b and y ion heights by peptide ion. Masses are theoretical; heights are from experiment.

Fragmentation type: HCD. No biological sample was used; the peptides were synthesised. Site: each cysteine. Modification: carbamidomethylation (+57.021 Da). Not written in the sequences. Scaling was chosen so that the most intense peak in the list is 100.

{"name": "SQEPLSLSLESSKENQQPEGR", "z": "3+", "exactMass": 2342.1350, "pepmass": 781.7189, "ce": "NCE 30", "peaks": {"175.119": [8, "y1"],"216.098": [21, "b2"],"232.140": [30, "y2"],"345.140": [15, "b3"],"361.183": [4, "y3"],"442.193": [2, "b4"],"458.236": [100, "y4"],"543.270": [5, "y9^2+"],"586.294": [24, "y5"],"586.786": [8, "y10^2+"],"630.302": [21, "y11^2+"],"642.309": [6, "b6"],"694.824": [21, "y12^2+"],"714.353": [13, "y6"],"751.366": [30, "y13^2+"],"755.393": [6, "b7"],"794.882": [97, "y14^2+"],"828.396": [27, "y7"],"842.425": [4, "b8"],"851.424": [62, "y15^2+"],"1085.533": [21, "y9"],"1172.565": [12, "y10"],"1259.597": [23, "y11"],"1388.640": [23, "y12"],"1501.724": [6, "y13"],"1588.756": [11, "y14"],"1701.840": [3, "y15"]}}

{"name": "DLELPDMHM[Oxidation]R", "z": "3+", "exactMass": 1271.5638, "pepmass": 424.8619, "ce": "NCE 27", "peaks": {"175.119": [3, "y1"],"229.118": [13, "b2"],"295.631": [6, "y4^2+"],"322.154": [4, "y2"],"358.161": [5, "b3"],"401.670": [100, "y6^2+"],"458.212": [15, "y7^2+"],"459.213": [7, "y3"],"522.734": [4, "y8^2+"],"579.276": [3, "y9^2+"],"590.254": [8, "y4"],"705.281": [9, "y5"],"802.333": [22, "y6"]}}

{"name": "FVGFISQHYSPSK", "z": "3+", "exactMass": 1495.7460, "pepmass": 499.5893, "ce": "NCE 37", "peaks": {"147.113": [38, "y1"],"234.145": [41, "y2"],"247.144": [37, "b2"],"304.166": [27, "b3"],"331.198": [100, "y3"],"359.680": [18, "y6^2+"],"418.230": [86, "y4"],"423.709": [1, "y7^2+"],"451.234": [1, "b4"],"467.225": [33, "y8^2+"],"523.767": [21, "y9^2+"],"581.293": [47, "y5"],"597.301": [5, "y10^2+"],"625.812": [13, "y11^2+"],"675.346": [1, "y12^2+"],"718.352": [55, "y6"],"846.410": [11, "y7"],"933.442": [78, "y8"],"1046.526": [20, "y9"],"1193.595": [1, "y10"],"1250.616": [2, "y11"]}}

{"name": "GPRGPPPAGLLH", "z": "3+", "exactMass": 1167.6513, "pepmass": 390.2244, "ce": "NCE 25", "peaks": {"155.081": [3, "b2"],"156.077": [20, "y1"],"184.606": [1, "b4^2+"],"220.137": [1, "y4^2+"],"233.132": [100, "b5^2+"],"269.161": [12, "y2"],"281.658": [55, "b6^2+"],"304.182": [3, "y6^2+"],"311.183": [1, "b3"],"330.185": [10, "b7^2+"],"352.708": [3, "y7^2+"],"365.703": [2, "b8^2+"],"368.204": [11, "b4"],"382.245": [2, "y3"],"394.214": [1, "b9^2+"],"439.266": [12, "y4"],"465.257": [15, "b5"],"507.796": [1, "y10^2+"],"510.303": [17, "y5"],"562.310": [3, "b6"],"607.356": [35, "y6"],"704.409": [5, "y7"],"787.421": [1, "b9"],"900.505": [1, "b10"]}}

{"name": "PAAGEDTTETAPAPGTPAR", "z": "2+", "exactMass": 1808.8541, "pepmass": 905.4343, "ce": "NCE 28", "peaks": {"169.097": [25, "b2"],"175.119": [6, "y1"],"240.134": [21, "b3"],"297.156": [5, "b4"],"343.209": [20, "y3"],"426.198": [17, "b5"],"541.225": [18, "b6"],"598.331": [51, "y6"],"642.273": [8, "b7"],"669.368": [7, "y7"],"743.321": [5, "b8"],"766.421": [100, "y8"],"821.389": [3, "y17^2+"],"837.458": [32, "y9"],"872.363": [9, "b9"],"938.505": [28, "y10"],"973.411": [8, "b10"],"1044.448": [17, "b11"],"1067.548": [18, "y11"],"1168.596": [21, "y12"],"1212.538": [9, "b13"],"1269.643": [16, "y13"],"1384.670": [16, "y14"],"1513.713": [4, "y15"],"1570.734": [8, "y16"],"1641.771": [7, "y17"]}}

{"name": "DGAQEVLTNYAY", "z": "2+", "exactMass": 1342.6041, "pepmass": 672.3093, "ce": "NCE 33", "peaks": {"173.056": [14, "b2"],"182.081": [100, "y1"],"244.093": [16, "b3"],"253.118": [28, "y2"],"372.151": [10, "b4"],"501.194": [22, "b5"],"600.262": [21, "b6"],"713.346": [14, "b7"],"928.437": [6, "b9"],"1091.500": [9, "b10"]}}

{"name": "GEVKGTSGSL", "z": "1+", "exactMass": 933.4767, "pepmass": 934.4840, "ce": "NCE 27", "peaks": {"471.256": [40, "b5"],"521.257": [20, "y6"],"572.304": [50, "b6"],"649.352": [100, "y7"],"659.336": [30, "b7"],"716.357": [22, "b8"],"748.420": [98, "y8"],"803.389": [36, "b9"]}}

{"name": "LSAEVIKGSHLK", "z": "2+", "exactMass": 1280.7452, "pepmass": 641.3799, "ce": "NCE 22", "peaks": {"147.113": [16, "y1"],"201.123": [9, "b2"],"260.197": [18, "y2"],"272.160": [5, "b3"],"397.256": [7, "y3"],"401.203": [22, "b4"],"441.282": [6, "y8^2+"],"500.271": [40, "b5"],"505.803": [16, "y9^2+"],"511.785": [11, "b10^2+"],"541.309": [100, "y5"],"541.322": [100, "y10^2+"],"568.327": [47, "b11^2+"],"584.838": [43, "y11^2+"],"613.356": [27, "b6"],"669.404": [36, "y6"],"741.451": [10, "b7"],"782.488": [54, "y7"],"798.472": [8, "b8"],"881.557": [18, "y8"],"1010.599": [13, "y9"],"1022.563": [12, "b10"],"1081.636": [7, "y10"],"1135.647": [20, "b11"]}}